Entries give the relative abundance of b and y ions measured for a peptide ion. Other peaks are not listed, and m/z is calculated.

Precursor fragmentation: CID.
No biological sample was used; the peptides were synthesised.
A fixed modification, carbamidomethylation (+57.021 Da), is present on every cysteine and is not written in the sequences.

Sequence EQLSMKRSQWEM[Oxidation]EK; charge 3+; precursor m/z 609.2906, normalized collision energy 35
    212.099 (0.010) y3^2
    258.108 (0.078) b2
    276.155 (0.009) y2
    359.184 (0.008) b6^2
    369.660 (0.002) y5^2
    371.193 (0.012) b3
    423.191 (0.083) y3
    433.689 (0.001) y6^2
    437.234 (0.008) b7^2
    458.225 (0.001) b4
    477.205 (0.006) y7^2
    480.750 (0.014) b8^2
    544.779 (0.037) b9^2
    552.233 (0.151) y4
    555.256 (0.151) y8^2
    619.303 (0.170) y9^2
    637.819 (0.014) b10^2
    684.824 (0.232) y10^2
    702.340 (0.041) b11^2
    717.360 (0.012) b6
    728.340 (0.809) y11^2
    738.313 (0.061) y5
    775.858 (0.067) b12^2
    784.882 (1.000) y12^2
    840.379 (0.262) b13^2
    848.911 (0.023) y13^2
    866.371 (0.003) y6
    873.461 (0.003) b7
    953.403 (0.038) y7
    960.493 (0.002) b8
    1274.631 (0.001) b10
    1403.674 (0.002) b11

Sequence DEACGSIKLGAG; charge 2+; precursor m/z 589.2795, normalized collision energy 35
    204.098 (0.062) y3
    245.077 (0.258) b2
    316.114 (0.215) b3
    317.182 (0.181) y4
    323.200 (0.005) y7^2
    431.192 (0.007) b8^2
    431.726 (0.186) y9^2
    445.277 (0.699) y5
    467.245 (0.437) y10^2
    476.145 (0.289) b4
    516.245 (0.106) b10^2
    531.766 (0.110) y11^2
    533.166 (0.139) b5
    551.763 (0.644) b11^2
    558.361 (0.466) y6
    620.198 (0.126) b6
    645.393 (0.202) y7
    702.414 (1.000) y8
    733.282 (0.289) b7
    861.377 (0.173) b8
    862.445 (0.547) y9
    933.482 (0.210) y10
    974.461 (0.460) b9
    1031.483 (0.199) b10
    1062.525 (0.002) y11
    1102.520 (0.003) b11

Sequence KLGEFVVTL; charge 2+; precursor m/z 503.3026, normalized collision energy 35
    233.150 (0.569) y2
    242.186 (0.015) b2
    288.163 (0.001) b5^2
    299.208 (0.004) b3
    332.218 (0.141) y3
    387.231 (0.014) b7^2
    428.250 (0.131) b4
    431.286 (0.044) y4
    437.755 (0.308) b8^2
    575.319 (0.050) b5
    578.355 (0.059) y5
    674.387 (0.247) b6
    707.397 (0.005) y6
    764.419 (0.015) y7
    773.456 (1.000) b7
    874.503 (0.453) b8
    877.503 (0.007) y8

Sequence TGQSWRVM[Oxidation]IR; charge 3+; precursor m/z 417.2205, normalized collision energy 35
    159.076 (0.150) b2
    175.119 (0.011) y1
    218.123 (0.001) y3^2
    267.657 (0.002) y4^2
    287.135 (0.061) b3
    288.203 (0.026) y2
    345.708 (0.128) y5^2
    358.677 (0.201) b6^2
    374.167 (0.051) b4
    408.212 (0.065) b7^2
    435.238 (0.015) y3
    438.747 (0.235) y6^2
    481.729 (0.006) b8^2
    482.263 (0.990) y7^2
    534.307 (0.033) y4
    538.271 (0.236) b9^2
    546.293 (1.000) y8^2
    560.246 (0.013) b5
    574.803 (0.577) y9^2
    716.347 (0.002) b6
    815.416 (0.001) b7
    876.487 (0.001) y6

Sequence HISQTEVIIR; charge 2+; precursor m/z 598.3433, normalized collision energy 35
    175.119 (0.025) y1
    251.150 (0.243) b2
    284.148 (0.007) b5^2
    288.203 (0.055) y2
    315.203 (0.007) y5^2
    338.182 (0.028) b3
    398.203 (0.059) b7^2
    401.287 (0.047) y3
    429.756 (0.023) y7^2
    466.241 (0.031) b4
    473.272 (0.030) y8^2
    500.355 (0.104) y4
    511.287 (0.037) b9^2
    529.814 (0.040) y9^2
    567.289 (0.062) b5
    629.398 (0.032) y5
    696.331 (0.035) b6
    730.446 (0.102) y6
    795.400 (0.083) b7
    858.504 (0.115) y7
    908.484 (0.037) b8
    945.536 (1.000) y8
    1021.568 (0.063) b9
    1058.620 (0.148) y9

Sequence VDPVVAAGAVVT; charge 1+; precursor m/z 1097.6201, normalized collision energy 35
    312.155 (0.001) b3
    389.239 (0.001) y4
    411.224 (0.005) b4
    446.261 (0.001) y5
    510.292 (0.007) b5
    517.298 (0.013) y6
    581.329 (0.018) b6
    588.335 (0.016) y7
    652.366 (0.061) b7
    687.404 (0.009) y8
    709.388 (0.039) b8
    780.425 (0.464) b9
    786.472 (0.001) y9
    879.493 (1.000) b10
    883.525 (0.019) y10
    978.562 (0.800) b11
    998.552 (0.001) y11

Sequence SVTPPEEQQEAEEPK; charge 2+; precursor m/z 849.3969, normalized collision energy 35
    244.166 (0.003) y2
    288.155 (0.005) b3
    373.208 (0.005) y3
    385.208 (0.001) b4
    482.261 (0.001) b5
    502.251 (0.003) y4
    544.249 (0.001) y9^2
    573.288 (0.008) y5
    611.304 (0.002) b6
    657.296 (0.016) y11^2
    702.330 (0.005) y6
    705.823 (1.000) y12^2
    740.346 (0.007) b7
    756.347 (0.290) y13^2
    805.881 (0.001) y14^2
    830.389 (0.005) y7
    868.405 (0.002) b8
    958.448 (0.013) y8
    996.463 (0.002) b9
    1087.490 (0.011) y9
    1125.506 (0.005) b10
    1196.543 (0.004) b11
    1216.533 (0.002) y10
    1313.586 (0.024) y11
    1325.586 (0.009) b12
    1410.638 (0.042) y12
    1454.628 (0.013) b13
    1511.686 (0.003) y13
    1551.681 (0.001) b14
    1610.754 (0.001) y14

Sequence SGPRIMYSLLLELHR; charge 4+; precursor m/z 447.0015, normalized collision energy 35
    142.425 (0.003) y3^3
    145.061 (0.054) b2
    156.593 (0.009) y2^2
    175.119 (0.038) y1
    185.440 (0.021) y4^3
    199.611 (0.119) b4^2
    213.135 (0.044) y3^2
    223.134 (0.030) y5^3
    242.114 (0.047) b3
    256.153 (0.021) b5^2
    277.656 (0.026) y4^2
    298.524 (0.035) y7^3
    312.178 (0.111) y2
    321.673 (0.141) b6^2
    327.534 (0.053) y8^3
    334.198 (0.196) y5^2
    381.889 (0.212) y9^3
    390.740 (0.414) y6^2
    398.215 (0.027) b4
    403.205 (0.181) b7^2
    425.262 (0.145) y3
    425.569 (0.093) y10^3
    446.721 (0.007) b8^2
    447.282 (0.007) y7^2
    463.264 (0.013) y11^3
    490.798 (0.531) y8^2
    503.263 (0.047) b9^2
    511.299 (0.061) b5
    515.297 (0.023) y12^3
    537.629 (0.018) b14^3
    547.648 (1.000) y13^3
    554.305 (0.115) y4
    559.805 (0.063) b10^2
    566.656 (0.130) y14^3
    572.330 (0.741) y9^2
    616.347 (0.018) b11^2
    637.850 (0.060) y10^2
    642.339 (0.161) b6
    667.389 (0.103) y5
    680.868 (0.012) b12^2
    694.392 (0.023) y11^2
    737.410 (0.010) b13^2
    772.443 (0.001) y12^2
    780.473 (0.030) y6
    805.403 (0.027) b7
    820.969 (0.001) y13^2
    849.480 (0.003) y14^2
    892.435 (0.007) b8
    893.557 (0.007) y7
    980.589 (0.001) y8
    1005.519 (0.010) b9
    1118.603 (0.001) b10

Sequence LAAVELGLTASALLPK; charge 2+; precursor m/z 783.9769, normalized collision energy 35
    244.166 (0.312) y2
    256.166 (0.019) b3
    355.234 (0.031) b4
    357.250 (0.468) y3
    457.289 (0.001) y9^2
    470.334 (0.105) y4
    484.277 (0.099) b5
    541.371 (0.260) y5
    542.342 (0.044) y11^2
    597.361 (0.225) b6
    606.864 (0.006) y12^2
    628.403 (0.460) y6
    654.382 (0.144) b7
    656.398 (0.017) y13^2
    691.916 (0.012) y14^2
    699.440 (0.403) y7
    727.435 (0.015) y15^2
    767.466 (0.268) b8
    800.488 (0.429) y8
    868.514 (0.176) b9
    913.572 (0.226) y9
    939.551 (0.213) b10
    970.593 (0.666) y10
    1026.583 (0.184) b11
    1083.677 (0.232) y11
    1097.620 (0.106) b12
    1210.704 (0.874) b13
    1212.720 (0.221) y12
    1311.788 (0.023) y13
    1323.788 (1.000) b14
    1382.825 (0.012) y14
    1420.841 (0.009) b15

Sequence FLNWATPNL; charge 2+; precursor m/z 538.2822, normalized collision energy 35
    246.145 (0.008) y2
    261.160 (0.007) b2
    343.198 (0.316) y3
    375.203 (0.033) b3
    444.245 (0.922) y4
    515.282 (0.121) y5
    561.282 (0.052) b4
    632.319 (1.000) b5
    701.362 (0.040) y6
    733.367 (0.332) b6
    815.405 (0.010) y7
    928.489 (0.006) y8
    944.462 (0.020) b8